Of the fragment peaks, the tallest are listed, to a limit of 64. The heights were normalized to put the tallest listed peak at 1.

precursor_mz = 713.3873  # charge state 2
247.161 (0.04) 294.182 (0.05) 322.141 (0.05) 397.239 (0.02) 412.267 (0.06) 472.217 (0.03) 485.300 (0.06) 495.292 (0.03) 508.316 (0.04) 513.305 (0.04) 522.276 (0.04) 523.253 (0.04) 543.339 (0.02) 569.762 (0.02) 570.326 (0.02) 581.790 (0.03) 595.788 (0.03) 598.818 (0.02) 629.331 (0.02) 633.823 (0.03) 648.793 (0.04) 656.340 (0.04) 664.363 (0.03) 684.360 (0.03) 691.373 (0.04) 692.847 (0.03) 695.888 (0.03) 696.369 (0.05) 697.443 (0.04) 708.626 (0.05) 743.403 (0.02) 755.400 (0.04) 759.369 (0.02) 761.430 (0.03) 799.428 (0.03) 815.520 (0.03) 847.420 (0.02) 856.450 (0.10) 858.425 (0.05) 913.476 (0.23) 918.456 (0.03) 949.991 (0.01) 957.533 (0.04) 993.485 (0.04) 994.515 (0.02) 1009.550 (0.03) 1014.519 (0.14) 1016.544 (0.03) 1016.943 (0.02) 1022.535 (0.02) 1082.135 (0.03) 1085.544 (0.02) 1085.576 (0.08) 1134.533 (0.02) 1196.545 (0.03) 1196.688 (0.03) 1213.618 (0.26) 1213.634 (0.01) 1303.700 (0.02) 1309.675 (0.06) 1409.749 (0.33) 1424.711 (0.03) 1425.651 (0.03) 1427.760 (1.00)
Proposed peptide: VIQATGGGAYK[hydroxyisobutyryl]FK
Match probability: 0.90
Modified residues: hydroxyisobutyrylation on K11 | Calculated mass: 1424.7664 Da | Error: -4.4 ppm | Bonds covered: 10 of 12 | Measured neutral mass: 1424.760 Da
Matched peaks: 294.182 y2, 495.292 b5-H2O, 508.316 y3, 513.305 b5, 570.326 b6, 684.360 b8, 755.400 b9, 799.428 y6, 856.450 y7, 913.476 y8, 918.456 b10, 1014.519 y9, 1085.576 y10, 1213.618 y11, 1309.675 y12-NH3

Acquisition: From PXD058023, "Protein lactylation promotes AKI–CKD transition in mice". The origin of the sample is Mus musculus. Sample conditions: material: kidney. Proteins were subjected to digestion with trypsin. What were the spectra measured on? timsTOF Pro. These are deconvoluted peaks, so an ion of higher charge, the precursor included, can appear at its 1+ m/z.